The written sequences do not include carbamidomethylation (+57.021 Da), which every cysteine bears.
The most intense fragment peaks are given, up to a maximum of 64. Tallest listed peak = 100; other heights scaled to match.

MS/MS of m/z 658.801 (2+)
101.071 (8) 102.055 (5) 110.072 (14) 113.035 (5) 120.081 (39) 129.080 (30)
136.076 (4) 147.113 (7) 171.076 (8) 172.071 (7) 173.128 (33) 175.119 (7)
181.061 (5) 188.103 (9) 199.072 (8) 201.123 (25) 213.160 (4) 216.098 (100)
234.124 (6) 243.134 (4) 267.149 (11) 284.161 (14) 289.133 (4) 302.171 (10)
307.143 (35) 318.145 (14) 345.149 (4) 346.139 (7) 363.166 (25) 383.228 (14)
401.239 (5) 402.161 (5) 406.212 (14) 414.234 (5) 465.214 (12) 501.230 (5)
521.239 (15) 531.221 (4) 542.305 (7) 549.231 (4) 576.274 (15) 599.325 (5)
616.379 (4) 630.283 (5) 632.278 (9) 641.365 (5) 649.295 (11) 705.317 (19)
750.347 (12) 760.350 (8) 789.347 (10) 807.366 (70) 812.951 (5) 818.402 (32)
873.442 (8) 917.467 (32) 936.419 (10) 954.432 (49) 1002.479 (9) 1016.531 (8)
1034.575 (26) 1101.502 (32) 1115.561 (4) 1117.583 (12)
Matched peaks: imm(Q) at 101.071; imm(F) at 120.081; y1 at 147.113; a2 at 188.103; b2-NH3 at 199.072; b2 at 216.098; y2-H2O at 289.133; y2 at 307.143; b3-NH3 at 346.139; b3 at 363.166; int GTQD at 402.161; y3 at 406.212; y4 at 521.239; y5 at 649.295; y6 at 750.347; y7 at 807.366; y8-H2O at 936.419; y8 at 954.432; y9 at 1101.502
Interpretation: TNFFGTQDVCK
Posterior probability: 0.99
Mods: only the fixed ones; Cleavages seen: 9 of 10; Neutral mass: 1315.587 Da
Looks chimeric with: SITVVLEGENTR, 2+, precursor 659.35. Ions: y1 at 175.119; b2 at 201.123; b3 at 302.171; b4 at 401.239; y5 at 576.274; y6 at 705.317; y7 at 818.402; y8 at 917.467; y9 at 1016.531; y10 at 1117.583

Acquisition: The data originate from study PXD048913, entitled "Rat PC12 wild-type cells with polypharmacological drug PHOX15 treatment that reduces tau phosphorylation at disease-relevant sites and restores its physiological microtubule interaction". Sampled organism(s): Rattus norvegicus. Digestion enzyme: trypsin. Tandem mass spectra were obtained on Q Exactive.